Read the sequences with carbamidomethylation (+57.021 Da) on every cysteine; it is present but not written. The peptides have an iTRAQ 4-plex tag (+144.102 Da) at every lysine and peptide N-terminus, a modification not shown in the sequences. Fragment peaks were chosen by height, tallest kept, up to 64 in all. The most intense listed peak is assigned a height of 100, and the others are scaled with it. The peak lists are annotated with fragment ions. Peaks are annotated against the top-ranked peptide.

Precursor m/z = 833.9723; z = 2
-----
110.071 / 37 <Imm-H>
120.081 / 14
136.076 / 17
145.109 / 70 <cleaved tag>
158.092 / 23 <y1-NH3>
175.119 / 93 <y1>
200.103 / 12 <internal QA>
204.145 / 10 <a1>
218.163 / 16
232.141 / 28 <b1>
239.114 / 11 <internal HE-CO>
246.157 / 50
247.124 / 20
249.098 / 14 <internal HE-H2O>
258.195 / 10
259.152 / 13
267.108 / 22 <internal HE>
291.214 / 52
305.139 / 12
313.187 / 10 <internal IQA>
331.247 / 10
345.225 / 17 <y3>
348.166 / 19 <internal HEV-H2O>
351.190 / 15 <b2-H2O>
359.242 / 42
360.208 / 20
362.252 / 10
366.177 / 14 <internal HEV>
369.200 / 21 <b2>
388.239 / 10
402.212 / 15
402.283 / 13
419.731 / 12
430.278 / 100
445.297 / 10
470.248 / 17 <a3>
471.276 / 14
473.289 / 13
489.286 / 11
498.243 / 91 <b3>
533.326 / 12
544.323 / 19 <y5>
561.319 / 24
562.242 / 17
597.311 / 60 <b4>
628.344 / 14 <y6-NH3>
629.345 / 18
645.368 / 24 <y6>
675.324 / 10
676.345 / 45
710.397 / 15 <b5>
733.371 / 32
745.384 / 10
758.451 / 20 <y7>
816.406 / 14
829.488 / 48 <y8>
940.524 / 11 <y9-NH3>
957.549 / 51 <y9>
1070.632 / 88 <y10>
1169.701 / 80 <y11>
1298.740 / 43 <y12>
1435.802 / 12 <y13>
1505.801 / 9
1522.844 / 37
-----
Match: SHEVIQALTAQGIR - confident, 99%
Molecular formula: C69[13C]3H123N22[15N]O22 | Precursor mass error: +1.0 ppm | Cleavages seen: 11 of 13 | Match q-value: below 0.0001 | From protein: N-acetylglucosamine-6-phosphate deacetylase (Amdhd2, Q8JZV7) | Residues: 193-206 | Protein's organism: Mus musculus | Stretches of unproven order: A10-Q11, G12-I13

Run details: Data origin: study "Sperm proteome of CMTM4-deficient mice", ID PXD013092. The analysed material came from Mus musculus. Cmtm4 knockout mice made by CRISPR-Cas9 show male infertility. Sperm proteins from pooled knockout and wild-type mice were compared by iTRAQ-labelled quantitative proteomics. Conditions of this sample: material: sperm; itraq mix: Cmtm4 knockout and wild type. Digestion was done with trypsin. Measured on Q Exactive.